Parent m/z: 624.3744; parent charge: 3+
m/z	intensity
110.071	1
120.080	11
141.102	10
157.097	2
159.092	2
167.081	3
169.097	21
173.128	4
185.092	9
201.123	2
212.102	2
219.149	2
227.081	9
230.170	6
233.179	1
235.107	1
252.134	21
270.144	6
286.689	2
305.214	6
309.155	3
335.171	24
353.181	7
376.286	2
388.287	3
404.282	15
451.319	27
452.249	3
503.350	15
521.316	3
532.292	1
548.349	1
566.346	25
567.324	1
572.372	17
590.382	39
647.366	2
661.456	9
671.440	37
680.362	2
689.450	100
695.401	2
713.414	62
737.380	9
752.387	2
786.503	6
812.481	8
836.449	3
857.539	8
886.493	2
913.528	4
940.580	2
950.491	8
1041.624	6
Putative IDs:
1) (tmtpro)-VVSVPATTVFDK(tmtpro): 99%
PTMs: a TMTpro tag on the N-terminus and a TMTpro tag on K12 | Calculated monoisotopic mass: 1870.1061 Da | Precursor mass error: -2.5 ppm | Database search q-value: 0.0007 | Observed mass: 1870.101 Da
Fragment annotation:
451.319  y1
566.346  y2
713.414  y3
812.481  y4
913.528  y5
404.282  b1
503.350  b2
590.382  b3
689.450  b4
786.503  b5
857.539  b6
695.401  y3-H2O
572.372  b3-H2O
671.440  b4-H2O
940.580  b7-H2O
1041.624  b8-H2O
376.286  a1
661.456  a4
141.102  internal PA-CO
169.097  internal PA
173.128  internal TV-CO
201.123  internal TV
252.134  internal PAT-H2O
270.144  internal PAT
120.080  immonium F
305.214  whole tag

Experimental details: The protease used was trypsin. Instrument used: Orbitrap Exploris 480. The software merged each recognised isotope cluster into one peak at charge 1.